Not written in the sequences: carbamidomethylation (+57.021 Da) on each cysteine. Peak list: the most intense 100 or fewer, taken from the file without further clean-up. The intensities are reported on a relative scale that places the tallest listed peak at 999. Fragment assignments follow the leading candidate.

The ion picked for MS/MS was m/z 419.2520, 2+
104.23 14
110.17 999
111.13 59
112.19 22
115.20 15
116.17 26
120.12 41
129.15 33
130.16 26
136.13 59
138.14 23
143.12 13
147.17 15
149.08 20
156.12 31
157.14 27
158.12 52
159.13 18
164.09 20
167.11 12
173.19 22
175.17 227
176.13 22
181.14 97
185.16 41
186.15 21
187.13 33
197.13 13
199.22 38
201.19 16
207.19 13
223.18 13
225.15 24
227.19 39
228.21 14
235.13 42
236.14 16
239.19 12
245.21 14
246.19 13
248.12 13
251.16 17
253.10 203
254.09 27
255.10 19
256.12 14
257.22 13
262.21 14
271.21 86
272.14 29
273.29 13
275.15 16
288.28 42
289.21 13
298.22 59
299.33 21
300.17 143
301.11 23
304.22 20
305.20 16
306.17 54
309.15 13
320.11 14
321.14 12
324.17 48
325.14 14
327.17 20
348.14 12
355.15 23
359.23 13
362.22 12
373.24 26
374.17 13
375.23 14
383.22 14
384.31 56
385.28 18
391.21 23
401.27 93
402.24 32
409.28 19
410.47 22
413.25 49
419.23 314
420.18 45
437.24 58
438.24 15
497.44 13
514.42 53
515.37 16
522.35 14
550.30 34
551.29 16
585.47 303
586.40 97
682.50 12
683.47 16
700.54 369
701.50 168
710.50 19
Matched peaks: 175.17 is y1 +R | 288.28 is y2 +I | 401.27 is y3 +L | 514.42 is y4 +L | 585.47 is y5 +A | 700.54 is y6 +D | 253.10 is b2 +HD | 324.17 is b3 +A | 437.24 is b4 +L | 550.30 is b5 +L | 158.12 is y1-NH3 | 271.21 is y2-NH3 | 384.31 is y3-NH3 | 235.13 is b2-H2O | 306.17 is b3-H2O | 225.15 is a2 | 385.28 is y3-NH3 iso1 | 402.24 is y3 iso1 | 438.24 is b4 iso1 | 515.37 is y4 iso1 | 551.29 is b5 iso1 | 586.40 is y5 iso1 | 701.50 is y6 iso1
Peptide matches:
  HDALLIR: 0.99
Elemental formula: C37H64N12O10 | Monoisotopic mass: 836.4868 Da | Share of listed intensity explained: 40% | Bonds covered: 6 of 6 | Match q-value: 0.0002 | Organism: Trypanosoma brucei

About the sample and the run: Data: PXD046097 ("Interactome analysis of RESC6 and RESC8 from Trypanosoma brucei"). The sample under study is from Trypanosoma brucei. Experimental condition: strain: procyclic form 29-13; material: mitochondrial extract; extract: streptavidin pulldown of biotinylated proteins; genotype: RESC6-TurboID, RESC14 RNAi. Proteins were subjected to digestion with trypsin. Fragmentation by HCD; spectra measured on Orbitrap Fusion Lumos. The fragment scans are low resolution (about ±0.5 m/z).